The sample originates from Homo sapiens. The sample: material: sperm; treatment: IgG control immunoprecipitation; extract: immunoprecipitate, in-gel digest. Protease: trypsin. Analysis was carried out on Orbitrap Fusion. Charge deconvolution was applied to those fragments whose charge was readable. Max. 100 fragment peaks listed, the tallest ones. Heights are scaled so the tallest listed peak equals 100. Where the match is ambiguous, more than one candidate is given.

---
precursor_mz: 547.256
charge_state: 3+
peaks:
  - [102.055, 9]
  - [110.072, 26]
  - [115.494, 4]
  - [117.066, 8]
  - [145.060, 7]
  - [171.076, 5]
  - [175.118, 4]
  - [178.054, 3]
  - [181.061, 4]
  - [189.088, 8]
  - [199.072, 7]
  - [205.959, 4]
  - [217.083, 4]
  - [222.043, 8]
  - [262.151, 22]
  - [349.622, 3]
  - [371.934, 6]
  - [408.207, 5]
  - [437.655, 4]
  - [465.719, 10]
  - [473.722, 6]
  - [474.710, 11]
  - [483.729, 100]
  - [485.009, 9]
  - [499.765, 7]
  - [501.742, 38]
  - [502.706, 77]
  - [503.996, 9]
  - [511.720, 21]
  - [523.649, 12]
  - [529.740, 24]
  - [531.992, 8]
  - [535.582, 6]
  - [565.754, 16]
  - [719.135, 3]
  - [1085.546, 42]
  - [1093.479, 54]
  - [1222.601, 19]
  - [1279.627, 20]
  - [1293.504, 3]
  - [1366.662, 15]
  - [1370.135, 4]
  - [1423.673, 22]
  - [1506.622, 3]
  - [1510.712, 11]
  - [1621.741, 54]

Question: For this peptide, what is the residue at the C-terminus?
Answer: Arginine (R).

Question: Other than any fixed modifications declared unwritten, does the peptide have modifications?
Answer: No, nothing to report.

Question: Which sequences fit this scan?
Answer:
1) ESGSGHSSGLGHRESR, probability 99%

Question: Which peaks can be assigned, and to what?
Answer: a1 (102.055) | imm(H) (110.072) | y1 (175.118) | a2 (189.088) | b2-H2O (199.072) | b2 (217.083) | y2 (262.151) | y9 2+ (499.765) | y10 (1085.546) | b12 (1093.479) | y11 (1222.601) | y12 (1279.627) | y13 (1366.662) | y14 (1423.673) | y15 (1510.712)

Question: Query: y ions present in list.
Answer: y1, y2, y9, y10, y11, y12, y13, y14 and y15.

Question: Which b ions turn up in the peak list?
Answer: b2 and b12.